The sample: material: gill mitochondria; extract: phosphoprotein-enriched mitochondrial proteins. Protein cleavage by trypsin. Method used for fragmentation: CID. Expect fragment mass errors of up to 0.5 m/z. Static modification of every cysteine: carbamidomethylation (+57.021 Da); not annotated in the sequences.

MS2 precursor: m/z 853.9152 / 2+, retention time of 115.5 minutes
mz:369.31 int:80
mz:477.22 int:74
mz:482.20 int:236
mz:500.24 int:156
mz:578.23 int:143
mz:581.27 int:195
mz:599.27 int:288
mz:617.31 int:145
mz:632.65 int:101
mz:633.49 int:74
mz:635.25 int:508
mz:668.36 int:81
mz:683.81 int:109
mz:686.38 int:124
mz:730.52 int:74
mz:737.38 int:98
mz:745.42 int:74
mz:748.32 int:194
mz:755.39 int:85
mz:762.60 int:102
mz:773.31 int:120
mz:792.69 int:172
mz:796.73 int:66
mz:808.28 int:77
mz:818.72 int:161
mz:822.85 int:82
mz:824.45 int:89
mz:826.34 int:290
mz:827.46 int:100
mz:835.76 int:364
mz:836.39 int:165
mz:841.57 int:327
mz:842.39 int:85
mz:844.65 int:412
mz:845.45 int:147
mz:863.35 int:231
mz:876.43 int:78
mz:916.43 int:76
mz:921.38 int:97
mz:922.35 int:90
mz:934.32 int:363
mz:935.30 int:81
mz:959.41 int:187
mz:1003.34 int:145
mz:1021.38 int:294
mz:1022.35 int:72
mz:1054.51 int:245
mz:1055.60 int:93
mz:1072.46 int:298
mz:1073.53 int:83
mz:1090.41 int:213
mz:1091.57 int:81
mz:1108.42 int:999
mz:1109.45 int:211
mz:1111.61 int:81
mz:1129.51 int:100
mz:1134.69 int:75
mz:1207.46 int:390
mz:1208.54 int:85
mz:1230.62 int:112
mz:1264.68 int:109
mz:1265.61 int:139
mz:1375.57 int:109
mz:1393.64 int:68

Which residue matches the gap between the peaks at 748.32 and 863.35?
gap=115.03; residue=aspartate (D); residue mass=115.03

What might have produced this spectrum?
1. SLDALVSSADLGTYGTH 99%

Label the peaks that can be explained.
1108.42 y11, 635.25 y6, 844.65 p-H2O^2, 1207.46 y12, 934.32 y9, 1072.46 b11, 1021.38 y10, 826.34 b9-H2O, 599.27 b6, 1054.51 b11-H2O, 482.20 b5-H2O, 863.35 y8, 1090.41 y11-H2O, 1109.45 y11 isotope, 581.27 b6-H2O, 748.32 y7, 959.41 b10, 500.24 b5, 578.23 y5, 686.38 b7, 773.31 b8, 1230.62 b13, 1375.57 b14-H2O, 827.46 b9-H2O isotope, 1129.51 b12, 1055.60 b11-H2O isotope, 755.39 b8-H2O, 1208.54 y12 isotope, 1073.53 b11 isotope, 1111.61 b12-H2O, 668.36 b7-H2O, 1091.57 y11-H2O isotope, 935.30 y9 isotope, 916.43 y9-H2O, 477.22 y4, 745.42 a8, 1022.35 y10 isotope, 1393.64 b14

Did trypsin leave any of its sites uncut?
No missed cleavages.

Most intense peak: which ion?
The peak at m/z 1108.42 is y11: the last 11 residues (SSADLGTYGTH), charge 1+.

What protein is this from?
NIPSNAP domain-containing protein (A0A8W8MUR6), residues 184 to 200 (shared; other genes: 1).

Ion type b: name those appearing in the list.
b5, b6, b7, b8, b10, b11, b12, b13 and b14.